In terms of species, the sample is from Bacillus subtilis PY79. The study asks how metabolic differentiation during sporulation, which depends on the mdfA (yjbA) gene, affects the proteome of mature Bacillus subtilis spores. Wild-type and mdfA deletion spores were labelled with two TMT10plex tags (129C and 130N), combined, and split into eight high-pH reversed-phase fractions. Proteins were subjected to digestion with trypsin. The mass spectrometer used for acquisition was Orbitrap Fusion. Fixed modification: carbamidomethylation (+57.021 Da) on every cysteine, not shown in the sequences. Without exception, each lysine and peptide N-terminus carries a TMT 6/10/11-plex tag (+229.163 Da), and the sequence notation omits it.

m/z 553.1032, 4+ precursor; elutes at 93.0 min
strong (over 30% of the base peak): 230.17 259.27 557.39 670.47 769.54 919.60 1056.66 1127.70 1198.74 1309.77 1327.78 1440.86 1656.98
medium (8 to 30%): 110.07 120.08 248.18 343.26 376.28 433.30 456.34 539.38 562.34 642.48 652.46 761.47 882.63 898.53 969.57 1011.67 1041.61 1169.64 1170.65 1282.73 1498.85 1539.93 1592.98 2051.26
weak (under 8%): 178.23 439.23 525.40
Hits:
  LITLVIEAAHKEGK, probability 99%
Mass error: +1.0 ppm; Intensity explained: 77%; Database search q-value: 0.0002; Taxon: Bacillus subtilis; Order not fixed by the main ion series: none
Peaks accounted for: y1 at 376.28, y2 at 433.30, y3 at 562.34, y4 at 919.60, y5 at 1056.66, y6 at 1127.70, y7 at 1198.74, y8 at 1327.78, y9 at 1440.86, y10 at 1539.93, b1 at 343.26, b2 at 456.34, b3 at 557.39, b4 at 670.47, b5 at 769.54, b6 at 882.63, b7 at 1011.67, y8-18 at 1309.77, b3-18 at 539.38, b4-18 at 652.46, a4 at 642.48, H immonium at 110.07, whole tag at 230.17